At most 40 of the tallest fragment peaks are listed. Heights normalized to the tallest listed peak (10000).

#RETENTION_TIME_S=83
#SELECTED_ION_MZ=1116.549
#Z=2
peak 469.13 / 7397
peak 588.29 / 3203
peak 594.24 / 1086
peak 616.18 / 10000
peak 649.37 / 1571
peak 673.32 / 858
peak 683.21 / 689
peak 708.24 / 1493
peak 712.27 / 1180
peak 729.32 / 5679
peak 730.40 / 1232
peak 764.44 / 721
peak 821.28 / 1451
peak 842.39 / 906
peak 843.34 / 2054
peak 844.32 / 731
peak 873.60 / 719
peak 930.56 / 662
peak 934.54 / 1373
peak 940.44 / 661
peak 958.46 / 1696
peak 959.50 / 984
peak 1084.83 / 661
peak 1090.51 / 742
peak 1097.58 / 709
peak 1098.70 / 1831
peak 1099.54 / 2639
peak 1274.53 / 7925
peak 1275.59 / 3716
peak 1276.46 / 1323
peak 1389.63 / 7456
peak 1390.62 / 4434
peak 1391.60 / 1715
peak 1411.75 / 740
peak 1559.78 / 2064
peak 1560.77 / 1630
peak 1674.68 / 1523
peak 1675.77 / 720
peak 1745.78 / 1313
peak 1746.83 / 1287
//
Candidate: EMLIADGIDPNELLNSM[Oxidation]AAAK - 50%; else EMLIADGIDPNELLNSMSAAK - 40%
Neutral mass: 2231.083 Da
Peak assignments for the first candidate: 469.13 = b4-H2O+; 594.24 = y6+; 673.32 = b6+; 708.24 = y7+; 712.27 = b7-H2O+; 821.28 = y8+; 843.34 = b8+; 844.32 = b8+ isotope; 873.60 = y17++; 930.56 = a9+; 934.54 = y9+; 940.44 = b9-H2O+; 958.46 = b9+; 959.50 = b9+ isotope; 1274.53 = y12+; 1275.59 = y12+ isotope; 1389.63 = y13+; 1390.62 = y13+ isotope; 1411.75 = b13+; 1559.78 = y15+; 1560.77 = y15+ isotope; 1674.68 = y16+; 1675.77 = y16+ isotope; 1745.78 = y17+; 1746.83 = y17+ isotope

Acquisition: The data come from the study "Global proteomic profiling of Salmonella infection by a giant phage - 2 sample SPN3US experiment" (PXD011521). Cleaved with trypsin. What were the spectra measured on? LTQ Orbitrap Velos. Fragment tolerance: 0.5 m/z.